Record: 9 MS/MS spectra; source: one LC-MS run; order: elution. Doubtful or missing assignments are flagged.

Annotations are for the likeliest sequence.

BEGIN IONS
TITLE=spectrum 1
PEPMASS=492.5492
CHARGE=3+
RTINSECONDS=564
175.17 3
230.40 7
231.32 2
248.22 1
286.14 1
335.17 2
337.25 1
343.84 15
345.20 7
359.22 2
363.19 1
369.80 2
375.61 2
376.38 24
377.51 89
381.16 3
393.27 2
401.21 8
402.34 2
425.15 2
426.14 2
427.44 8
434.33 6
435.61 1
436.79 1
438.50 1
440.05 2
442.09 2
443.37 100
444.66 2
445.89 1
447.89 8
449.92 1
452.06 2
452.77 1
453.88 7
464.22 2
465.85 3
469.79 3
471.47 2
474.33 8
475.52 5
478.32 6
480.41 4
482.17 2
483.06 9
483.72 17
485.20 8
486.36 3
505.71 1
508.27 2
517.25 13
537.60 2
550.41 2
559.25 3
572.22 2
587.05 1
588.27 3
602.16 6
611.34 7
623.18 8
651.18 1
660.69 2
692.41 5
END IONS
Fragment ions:
mz,ion
175.17,y1
343.84,y5(2+)
345.20,b1
508.27,b2
623.18,b3
443.37,y3-NH3
517.25,y8-H3PO4(2+)
692.41,b4-H3PO4
Matches:
  [TMT6plex]-DYDS[Phospho]PERER [80%]
Precursor neutral mass: 1474.626 Da

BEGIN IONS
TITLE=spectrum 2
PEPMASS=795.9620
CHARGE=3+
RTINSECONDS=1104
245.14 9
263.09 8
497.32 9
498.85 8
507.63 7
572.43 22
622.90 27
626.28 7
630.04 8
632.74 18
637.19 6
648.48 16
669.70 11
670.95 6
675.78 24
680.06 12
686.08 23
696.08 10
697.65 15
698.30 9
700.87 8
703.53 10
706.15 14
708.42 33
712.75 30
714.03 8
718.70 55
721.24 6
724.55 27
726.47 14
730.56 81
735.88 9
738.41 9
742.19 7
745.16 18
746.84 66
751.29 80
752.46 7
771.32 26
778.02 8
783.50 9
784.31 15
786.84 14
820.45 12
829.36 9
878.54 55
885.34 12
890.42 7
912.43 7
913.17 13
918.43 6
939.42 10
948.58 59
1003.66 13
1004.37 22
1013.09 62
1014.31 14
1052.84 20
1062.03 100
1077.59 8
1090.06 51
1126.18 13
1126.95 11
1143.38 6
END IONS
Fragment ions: no assignments
Matches: unassigned
Precursor neutral mass: 2384.864 Da

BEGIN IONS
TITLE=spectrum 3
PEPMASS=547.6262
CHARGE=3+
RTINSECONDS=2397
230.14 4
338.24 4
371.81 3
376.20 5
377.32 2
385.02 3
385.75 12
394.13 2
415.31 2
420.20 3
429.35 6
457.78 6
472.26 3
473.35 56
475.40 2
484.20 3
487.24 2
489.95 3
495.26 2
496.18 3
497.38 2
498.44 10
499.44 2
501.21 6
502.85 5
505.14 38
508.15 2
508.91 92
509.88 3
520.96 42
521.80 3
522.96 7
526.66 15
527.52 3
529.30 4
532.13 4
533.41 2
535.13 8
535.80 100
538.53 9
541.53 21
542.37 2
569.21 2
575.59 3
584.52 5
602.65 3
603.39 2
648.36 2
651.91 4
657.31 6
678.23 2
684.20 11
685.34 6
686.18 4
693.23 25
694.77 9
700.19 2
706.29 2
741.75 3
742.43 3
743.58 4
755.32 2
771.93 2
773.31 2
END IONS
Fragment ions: no assignments
Matches: none found
Precursor neutral mass: 1639.857 Da

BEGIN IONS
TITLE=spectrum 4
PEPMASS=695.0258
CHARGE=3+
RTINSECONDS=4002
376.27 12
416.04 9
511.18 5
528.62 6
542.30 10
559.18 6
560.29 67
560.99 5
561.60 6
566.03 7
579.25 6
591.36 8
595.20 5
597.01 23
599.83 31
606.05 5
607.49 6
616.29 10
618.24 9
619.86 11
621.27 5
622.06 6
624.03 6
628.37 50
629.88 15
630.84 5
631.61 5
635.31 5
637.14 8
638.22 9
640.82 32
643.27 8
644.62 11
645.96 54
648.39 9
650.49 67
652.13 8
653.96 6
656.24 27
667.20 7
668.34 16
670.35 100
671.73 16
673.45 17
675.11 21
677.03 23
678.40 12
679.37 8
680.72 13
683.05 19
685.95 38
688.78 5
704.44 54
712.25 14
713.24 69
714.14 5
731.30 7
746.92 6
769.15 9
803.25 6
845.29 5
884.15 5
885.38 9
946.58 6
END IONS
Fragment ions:
mz,ion
376.27,y1
560.29,y3
885.38,y6
677.03,y10(2+)
618.24,b3
946.58,b6
599.83,b8(2+)
628.37,b9(2+)
671.73,b10(2+)
643.27,y4-H3PO4
713.24,b11-H3PO4(2+)
542.30,b7(2+) or y3-H2O
Matches:
  [TMT6plex]-QFILTNHDGST[Phospho]PSK[TMT6plex] [45%]
Precursor neutral mass: 2082.056 Da

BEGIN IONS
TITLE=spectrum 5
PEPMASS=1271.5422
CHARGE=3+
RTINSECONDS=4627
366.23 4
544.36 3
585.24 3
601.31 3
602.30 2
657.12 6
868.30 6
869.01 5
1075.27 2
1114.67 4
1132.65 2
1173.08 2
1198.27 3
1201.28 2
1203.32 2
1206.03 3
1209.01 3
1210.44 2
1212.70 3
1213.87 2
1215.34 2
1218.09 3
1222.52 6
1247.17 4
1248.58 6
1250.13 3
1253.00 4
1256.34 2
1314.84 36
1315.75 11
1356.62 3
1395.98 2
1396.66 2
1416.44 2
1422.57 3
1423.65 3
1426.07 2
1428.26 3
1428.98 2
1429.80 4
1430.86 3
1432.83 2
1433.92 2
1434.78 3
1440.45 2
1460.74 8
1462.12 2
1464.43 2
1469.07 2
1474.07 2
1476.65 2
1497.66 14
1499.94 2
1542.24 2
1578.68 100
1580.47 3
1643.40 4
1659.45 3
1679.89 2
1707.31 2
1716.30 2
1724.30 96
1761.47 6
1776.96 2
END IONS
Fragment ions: no assignments
Matches: not identified
Precursor neutral mass: 3811.605 Da

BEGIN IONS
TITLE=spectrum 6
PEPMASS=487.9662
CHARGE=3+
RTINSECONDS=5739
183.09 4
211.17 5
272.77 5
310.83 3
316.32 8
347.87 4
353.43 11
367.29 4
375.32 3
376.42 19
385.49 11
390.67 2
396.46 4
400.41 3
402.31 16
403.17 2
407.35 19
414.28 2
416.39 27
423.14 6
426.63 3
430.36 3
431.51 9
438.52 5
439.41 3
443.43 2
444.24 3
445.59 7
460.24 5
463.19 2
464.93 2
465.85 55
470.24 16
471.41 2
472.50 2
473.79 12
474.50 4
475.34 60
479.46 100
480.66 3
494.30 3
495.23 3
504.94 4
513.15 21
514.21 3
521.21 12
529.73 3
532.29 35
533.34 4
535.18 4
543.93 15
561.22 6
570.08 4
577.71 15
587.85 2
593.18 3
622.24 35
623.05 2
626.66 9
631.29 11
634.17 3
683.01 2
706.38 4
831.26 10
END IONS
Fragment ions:
mz,ion
376.42,y1
475.34,y2
532.29,y3
631.29,y4
316.32,y4(2+)
831.26,b5
416.39,b5(2+)
465.85,b6(2+)
543.93,b8(2+)
367.29,b5-H3PO4(2+)
407.35,b5-H2O(2+)
533.34,y3 isotope
Matches:
  [TMT6plex]-IPT[Phospho]PIVGVK[TMT6plex] [80%]
Precursor neutral mass: 1460.877 Da

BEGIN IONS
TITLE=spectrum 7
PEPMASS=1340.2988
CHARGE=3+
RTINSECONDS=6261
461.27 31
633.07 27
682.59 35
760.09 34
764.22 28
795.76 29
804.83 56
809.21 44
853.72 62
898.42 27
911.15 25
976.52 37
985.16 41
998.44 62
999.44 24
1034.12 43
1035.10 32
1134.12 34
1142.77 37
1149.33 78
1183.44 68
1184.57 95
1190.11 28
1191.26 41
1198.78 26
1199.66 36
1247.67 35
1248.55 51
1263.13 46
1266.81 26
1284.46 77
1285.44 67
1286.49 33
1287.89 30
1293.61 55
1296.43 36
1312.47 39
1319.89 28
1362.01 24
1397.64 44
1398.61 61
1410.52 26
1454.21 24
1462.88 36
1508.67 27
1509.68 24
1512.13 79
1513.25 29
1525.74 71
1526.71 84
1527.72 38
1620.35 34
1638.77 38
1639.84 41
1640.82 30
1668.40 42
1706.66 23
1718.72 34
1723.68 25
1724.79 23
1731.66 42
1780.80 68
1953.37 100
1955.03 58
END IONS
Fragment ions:
mz,ion
461.27,y5
764.22,y8
998.44,y10
1183.44,y12
1284.46,y13
1397.64,y14
1525.74,y15
1638.77,y16
1512.13,y29(2+)
682.59,b10(2+)
1723.68,b14
911.15,b15(2+)
976.52,b16(2+)
1034.12,b17(2+)
1191.26,b20(2+)
1247.67,b21(2+)
1508.67,y15-NH3
898.42,b7-H3PO4
1706.66,b14-NH3
985.16,b17-H3PO4(2+)
1198.78,b21-H3PO4(2+)
633.07,b9(2+) or b10-H3PO4(2+)
999.44,y10 isotope
1285.44,y13 isotope
1509.68,y15-NH3 isotope
1526.71,y15 isotope
1639.84,y16 isotope
1724.79,b14 isotope
Matches:
  [TMT6plex]-STST[Phospho]PNVHMVSTTAPMDSNLIQLTGQSFSTDAAGSR [45%]
  [TMT6plex]-S[Phospho]TSTPNVHMVSTTAPMDSNLIQLTGQSFSTDAAGSR [20%]
  [TMT6plex]-STS[Phospho]TPNVHMVSTTAPMDSNLIQLTGQSFSTDAAGSR [20%]
  [TMT6plex]-ST[Phospho]STPNVHMVSTTAPMDSNLIQLTGQSFSTDAAGSR [5%]
Positional isomers that this scan does not fully resolve.
Precursor neutral mass: 4017.875 Da

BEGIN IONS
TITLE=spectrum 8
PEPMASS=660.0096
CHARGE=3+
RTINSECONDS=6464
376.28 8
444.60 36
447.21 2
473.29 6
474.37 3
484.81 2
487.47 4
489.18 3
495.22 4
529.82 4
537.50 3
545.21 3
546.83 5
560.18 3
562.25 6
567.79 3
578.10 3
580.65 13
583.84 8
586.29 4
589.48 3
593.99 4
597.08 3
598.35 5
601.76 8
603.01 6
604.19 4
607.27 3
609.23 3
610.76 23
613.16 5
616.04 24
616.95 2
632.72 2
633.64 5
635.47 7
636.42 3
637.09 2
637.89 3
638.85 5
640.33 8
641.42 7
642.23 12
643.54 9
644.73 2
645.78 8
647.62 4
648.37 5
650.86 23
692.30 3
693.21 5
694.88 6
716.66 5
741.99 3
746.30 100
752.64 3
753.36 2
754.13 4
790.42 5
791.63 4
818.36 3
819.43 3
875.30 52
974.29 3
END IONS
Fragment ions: no assignments
Matches: unknown
Precursor neutral mass: 1977.007 Da

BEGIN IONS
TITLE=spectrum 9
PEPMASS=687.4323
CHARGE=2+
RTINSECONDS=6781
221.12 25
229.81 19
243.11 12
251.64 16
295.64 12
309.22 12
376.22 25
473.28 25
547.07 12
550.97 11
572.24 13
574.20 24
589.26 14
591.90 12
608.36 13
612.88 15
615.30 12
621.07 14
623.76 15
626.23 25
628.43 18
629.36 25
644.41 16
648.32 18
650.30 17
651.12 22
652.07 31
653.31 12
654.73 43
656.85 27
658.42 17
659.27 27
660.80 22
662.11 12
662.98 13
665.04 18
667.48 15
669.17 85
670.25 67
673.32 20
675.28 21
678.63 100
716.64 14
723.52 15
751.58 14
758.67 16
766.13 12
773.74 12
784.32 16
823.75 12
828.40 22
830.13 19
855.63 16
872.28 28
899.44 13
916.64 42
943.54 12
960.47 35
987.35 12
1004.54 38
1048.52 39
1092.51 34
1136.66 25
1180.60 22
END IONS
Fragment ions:
mz,ion
376.22,y1
899.44,b6
572.24,b3-H2O
678.63,prec-H2O(2+)
Matches:
  [TMT6plex]-SLC[Carbamidomethyl]PLVVK[TMT6plex] [45%]
Precursor neutral mass: 1372.850 Da

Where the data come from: Sample species: Homo sapiens. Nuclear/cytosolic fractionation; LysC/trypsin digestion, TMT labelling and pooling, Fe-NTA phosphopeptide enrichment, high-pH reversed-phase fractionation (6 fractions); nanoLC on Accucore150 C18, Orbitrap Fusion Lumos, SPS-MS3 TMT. Experimental condition: strain: HEK293T; material: cells; extract: phosphopeptide enrichment (Fe-NTA); fraction: 1. enzyme=trypsin. Mass spectrometer Orbitrap Fusion Lumos, fragmentation CID. Expect fragment mass errors of up to 0.5 m/z.